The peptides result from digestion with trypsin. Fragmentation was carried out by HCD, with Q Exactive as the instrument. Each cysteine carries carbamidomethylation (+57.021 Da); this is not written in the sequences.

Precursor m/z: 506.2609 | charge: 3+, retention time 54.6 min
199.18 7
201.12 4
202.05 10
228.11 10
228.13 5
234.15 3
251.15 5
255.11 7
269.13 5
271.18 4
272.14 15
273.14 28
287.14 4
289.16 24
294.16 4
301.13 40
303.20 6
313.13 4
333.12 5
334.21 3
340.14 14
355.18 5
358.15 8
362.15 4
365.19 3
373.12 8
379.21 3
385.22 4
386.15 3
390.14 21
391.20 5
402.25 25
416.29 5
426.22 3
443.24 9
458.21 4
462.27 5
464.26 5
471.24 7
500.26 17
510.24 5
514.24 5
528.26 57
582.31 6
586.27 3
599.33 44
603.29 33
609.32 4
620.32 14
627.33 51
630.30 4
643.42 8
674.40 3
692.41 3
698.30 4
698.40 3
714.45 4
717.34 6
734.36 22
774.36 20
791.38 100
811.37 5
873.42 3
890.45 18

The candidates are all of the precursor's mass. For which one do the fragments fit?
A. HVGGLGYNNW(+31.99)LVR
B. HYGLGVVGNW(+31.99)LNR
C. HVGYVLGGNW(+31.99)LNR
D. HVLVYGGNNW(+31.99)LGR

Answer: B
The b and y ions that match come to 2 for A, 11 for B, 6 for C and 1 for D.

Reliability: good, 90%
Explained peaks:
* 289.16 = y2 +NR
* 402.25 = y3 +L
* 620.32 = y4 +W(+31.99)
* 734.36 = y5 +N
* 791.38 = y6 +G
* 890.45 = y7 +V
* 301.13 = b2 +HY
* 358.15 = b3 +G
* 471.24 = b4 +L
* 528.26 = b5 +G
* 627.33 = b6 +V
* 272.14 = y2-NH3
* 385.22 = y3-NH3
* 603.29 = y4-NH3
* 717.34 = y5-NH3
* 774.36 = y6-NH3
* 873.42 = y7-NH3
* 340.14 = b3-H2O
* 510.24 = b5-H2O
* 609.32 = b6-H2O
* 273.14 = a2
* 443.24 = a4
* 599.33 = a6
* 500.26 = precursor-H2O^3
* 228.13 = internal-LN
* 333.12 = internal-NW(+31.99)
* 390.14 = internal-GNW(+31.99)
* 391.20 = internal-YGLG